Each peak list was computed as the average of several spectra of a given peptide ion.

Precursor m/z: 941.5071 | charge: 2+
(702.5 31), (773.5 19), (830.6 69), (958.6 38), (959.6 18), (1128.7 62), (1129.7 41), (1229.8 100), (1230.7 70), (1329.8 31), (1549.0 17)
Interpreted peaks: 702.5 (y8+); 773.5 (y9+); 830.6 (y10+); 958.6 (y11+); 959.6 (y11+ 13C); 1128.7 (y13+); 1129.7 (y13+ 13C); 1229.8 (y14+); 1230.7 (y14+ 13C); 1549.0 (y17+)
Best hit: YAVGYVTGLQGAVSGAGALK
Assignment confidence: high
Other candidates: none
Modifications: none
Molecular formula: C85H136N22O26
Cleavages seen: 7 of 19
Residues whose order the peaks leave open: Y1-V3, G4-V6, G8-L9, V13-K20

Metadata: Organism of origin: Zea mays. The peptide ions were fragmented by HCD. Fragments were measured at unit resolution, so match them within 0.5 m/z.